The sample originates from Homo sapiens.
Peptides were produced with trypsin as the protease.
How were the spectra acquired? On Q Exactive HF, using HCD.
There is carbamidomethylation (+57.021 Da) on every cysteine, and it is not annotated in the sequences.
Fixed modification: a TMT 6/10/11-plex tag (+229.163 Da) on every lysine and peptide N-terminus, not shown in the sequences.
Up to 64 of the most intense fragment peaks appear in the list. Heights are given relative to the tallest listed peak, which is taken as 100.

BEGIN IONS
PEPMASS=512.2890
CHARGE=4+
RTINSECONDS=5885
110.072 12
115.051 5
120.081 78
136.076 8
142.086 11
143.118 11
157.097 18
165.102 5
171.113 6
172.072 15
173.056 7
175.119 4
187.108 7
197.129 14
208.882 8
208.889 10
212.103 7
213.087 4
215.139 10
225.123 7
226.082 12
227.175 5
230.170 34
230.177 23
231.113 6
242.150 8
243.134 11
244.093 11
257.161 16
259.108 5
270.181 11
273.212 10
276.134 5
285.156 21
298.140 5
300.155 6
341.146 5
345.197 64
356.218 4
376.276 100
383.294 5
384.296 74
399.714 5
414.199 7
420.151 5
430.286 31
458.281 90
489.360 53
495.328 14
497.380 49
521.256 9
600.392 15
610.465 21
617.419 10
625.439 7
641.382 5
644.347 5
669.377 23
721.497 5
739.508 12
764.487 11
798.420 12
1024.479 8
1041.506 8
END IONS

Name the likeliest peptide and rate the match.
{"DIPNENELQFQIK": "firm"}

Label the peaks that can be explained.
imm F: 120.081
int PN: 212.103
int EL-CO: 215.139
int EL-H2O: 225.123
int NE-H2O: 226.082
tag ion: 230.170
int LQ: 242.150
int EL: 243.134
int NE: 244.093
int QF: 276.134
int PNE: 341.146
b1: 345.197
y1: 376.276
a2: 430.286
b2: 458.281
y2: 489.360
y3-NH3: 600.392
y3: 617.419
a4: 641.382
b4: 669.377
y4: 764.487
b5: 798.420
b7-NH3: 1024.479
b7: 1041.506

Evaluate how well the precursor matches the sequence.
The calculated value is m/z 512.2873, and the resulting error is +3.4 ppm.

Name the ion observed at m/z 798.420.
The signal at m/z 798.420 is annotated b5: the first 5 residues (DIPNE), charge 1+.

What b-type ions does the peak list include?
b1, b2, b4, b5 and b7.